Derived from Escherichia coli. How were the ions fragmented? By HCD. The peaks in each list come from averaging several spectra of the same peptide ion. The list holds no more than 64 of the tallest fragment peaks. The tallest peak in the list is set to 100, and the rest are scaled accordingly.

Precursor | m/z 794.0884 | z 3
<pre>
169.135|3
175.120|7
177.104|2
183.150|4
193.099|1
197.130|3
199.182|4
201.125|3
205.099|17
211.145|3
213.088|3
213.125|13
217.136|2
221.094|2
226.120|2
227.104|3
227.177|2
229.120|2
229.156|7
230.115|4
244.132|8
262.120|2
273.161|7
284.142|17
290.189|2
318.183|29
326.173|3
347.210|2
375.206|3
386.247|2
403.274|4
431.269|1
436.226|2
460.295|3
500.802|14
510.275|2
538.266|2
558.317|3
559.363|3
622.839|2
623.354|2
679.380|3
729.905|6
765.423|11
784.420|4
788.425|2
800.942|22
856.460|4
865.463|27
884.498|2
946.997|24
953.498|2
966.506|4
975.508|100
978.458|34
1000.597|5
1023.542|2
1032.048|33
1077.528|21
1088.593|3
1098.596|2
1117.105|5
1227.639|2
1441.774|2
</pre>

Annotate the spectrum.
{"175.120": "y1", "559.363": "y5", "1000.597": "y9", "500.802": "y9++", "558.317": "y10++", "622.839": "y11++", "679.380": "y12++", "729.905": "y13++", "765.423": "y14++", "800.942": "y15++", "865.463": "y16++", "946.997": "y17++", "975.508": "y18++", "1032.048": "y19++", "1088.593": "y20++", "1117.105": "y21++", "205.099": "b2", "318.183": "b3", "431.269": "b4", "884.498": "y8-NH3", "1098.596": "y10-NH3", "1227.639": "y11-NH3", "1441.774": "y13-NH3", "856.460": "y16-H2O++", "966.506": "y18-H2O++", "177.104": "a2", "290.189": "a3", "403.274": "a4", "788.425": "prec-NH3+++", "193.099": "int GY-CO", "199.182": "int LL-CO", "221.094": "int GY", "226.120": "int AAT-H2O", "227.177": "int LL", "244.132": "int AAT"}

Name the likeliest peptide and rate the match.
FGLLGYEAATLEDVGREIGLTR
Confidence: 0.99
Close rivals: none

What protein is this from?
RNA polymerase sigma factor RpoS (rpoS, P13445), residues 278 to 299.

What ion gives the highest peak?
m/z: 975.508 | Ion: y18++ | Description: the last 18 residues (GYEAATLEDVGREIGLTR), charge 2+